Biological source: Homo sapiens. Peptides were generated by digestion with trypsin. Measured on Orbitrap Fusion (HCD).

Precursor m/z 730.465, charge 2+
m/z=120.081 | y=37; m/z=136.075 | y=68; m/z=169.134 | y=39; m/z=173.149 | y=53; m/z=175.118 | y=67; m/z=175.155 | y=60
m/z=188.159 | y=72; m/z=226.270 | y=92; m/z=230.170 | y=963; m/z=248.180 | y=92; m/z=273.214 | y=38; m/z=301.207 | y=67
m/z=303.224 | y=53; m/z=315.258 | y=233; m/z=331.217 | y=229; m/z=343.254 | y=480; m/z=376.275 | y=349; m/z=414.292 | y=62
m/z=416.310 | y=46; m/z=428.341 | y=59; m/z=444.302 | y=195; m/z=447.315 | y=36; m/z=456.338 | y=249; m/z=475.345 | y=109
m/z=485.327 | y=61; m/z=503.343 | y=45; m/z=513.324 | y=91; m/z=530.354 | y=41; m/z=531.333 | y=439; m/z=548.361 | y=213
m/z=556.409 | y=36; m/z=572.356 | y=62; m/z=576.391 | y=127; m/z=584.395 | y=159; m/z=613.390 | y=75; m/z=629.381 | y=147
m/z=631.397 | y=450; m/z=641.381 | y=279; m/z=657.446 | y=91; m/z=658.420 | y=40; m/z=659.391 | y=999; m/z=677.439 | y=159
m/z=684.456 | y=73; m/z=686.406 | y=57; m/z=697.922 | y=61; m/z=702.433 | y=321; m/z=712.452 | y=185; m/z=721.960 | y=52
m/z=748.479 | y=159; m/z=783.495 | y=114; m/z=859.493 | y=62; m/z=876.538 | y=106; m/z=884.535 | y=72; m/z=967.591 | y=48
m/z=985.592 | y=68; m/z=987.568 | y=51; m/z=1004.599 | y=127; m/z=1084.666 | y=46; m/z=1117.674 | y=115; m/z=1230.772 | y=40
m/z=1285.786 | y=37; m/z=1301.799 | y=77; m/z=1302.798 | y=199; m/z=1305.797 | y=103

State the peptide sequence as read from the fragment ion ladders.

Precursor m/z 730.465, charge 2+, neutral mass 1458.915 Da.

y ladder as read from the C-terminus, with water plus a proton (19.018) as the base:
y1 376.275: +357.257 = K(+229.16)
y2 475.345: +99.070 = V
y3 576.391: +101.046 = T
y4 677.439: +101.048 = T
y5 748.479: +71.040 = A
y6 876.538: +128.059 = Q
y7 1004.599: +128.061 = Q
y8 1117.674: +113.075 = L/I
From: last y ion; to: whole peptide (MH+); difference: 342.25 = L/I with the terminal +229.16

b fragments, read from the N-terminus, starting with one proton (1.007):
b1 343.254: +342.247 = L/I with the terminal +229.16
b2 456.338: +113.084 = L/I
b3 584.395: +128.057 = Q
b4 712.452: +128.057 = Q
b5 783.495: +71.043 = A
b6 884.535: +101.040 = T
b7 985.592: +101.057 = T
b8 1084.666: +99.074 = V
Gap from the last b ion to MH+ - H2O: 357.25 = K(+229.16)

matched_peptide = [TMT6plex]-LIQQATTVK[TMT6plex]; calculated_mass = 1458.918 Da. These steps cannot tell L from I.

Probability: 0.99
Fragment matches:
| m/z | ion |
|---|---|
| 230.170 | whole tag |
| 315.258 | a1 |
| 343.254 | b1 |
| 376.275 | y1 |
| 428.341 | a2 |
| 456.338 | b2 |
| 475.345 | y2 |
| 556.409 | a3 |
| 576.391 | y3 |
| 584.395 | b3 |
| 677.439 | y4 |
| 684.456 | a4 |
| 712.452 | b4 |
| 721.960 | precursor-NH3^2 |
| 748.479 | y5 |
| 783.495 | b5 |
| 859.493 | y6-NH3 |
| 876.538 | y6 |
| 884.535 | b6 |
| 967.591 | b7-H2O |
| 985.592 | b7 |
| 987.568 | y7-NH3 |
| 1004.599 | y7 |
| 1084.666 | b8 |
| 1117.674 | y8 |